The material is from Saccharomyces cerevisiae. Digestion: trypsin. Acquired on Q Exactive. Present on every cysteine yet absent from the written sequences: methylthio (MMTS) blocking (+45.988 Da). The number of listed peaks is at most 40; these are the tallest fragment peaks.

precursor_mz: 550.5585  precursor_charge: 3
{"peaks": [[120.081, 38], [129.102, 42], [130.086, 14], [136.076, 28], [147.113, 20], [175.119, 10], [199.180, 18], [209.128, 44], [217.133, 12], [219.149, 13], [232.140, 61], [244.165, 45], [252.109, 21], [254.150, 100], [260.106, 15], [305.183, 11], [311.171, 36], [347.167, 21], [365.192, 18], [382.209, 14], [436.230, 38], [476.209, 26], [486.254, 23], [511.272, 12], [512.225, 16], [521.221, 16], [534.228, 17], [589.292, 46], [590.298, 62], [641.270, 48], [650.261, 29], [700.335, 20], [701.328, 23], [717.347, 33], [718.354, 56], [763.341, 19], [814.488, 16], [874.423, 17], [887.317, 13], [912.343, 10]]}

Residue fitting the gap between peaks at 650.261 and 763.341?
A residue mass of 113.084, that of leucine or isoleucine (L/I), matches the observed gap of 113.080.

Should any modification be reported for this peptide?
Yes, the peptide is modified: oxidation on M4.

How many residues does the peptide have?
It has 13 residues.

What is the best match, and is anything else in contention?
NHIM[Oxidation]EPCIECQPK [0.99]

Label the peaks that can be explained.
| m/z | ion |
|---|---|
| 129.10 | y1-18 |
| 130.09 | y1-17 |
| 147.11 | y1 |
| 244.17 | y2 |
| 252.11 | b2 |
| 365.19 | b3 |
| 512.23 | b4 |
| 521.22 | y4 |
| 641.27 | b5 |
| 650.26 | y5 |
| 763.34 | y6 |
| 887.32 | b7 |
| 912.34 | y7 |

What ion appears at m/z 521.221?
m/z 521.221 is labelled y4, which refers to the last 4 residues (CQPK), charge 1+.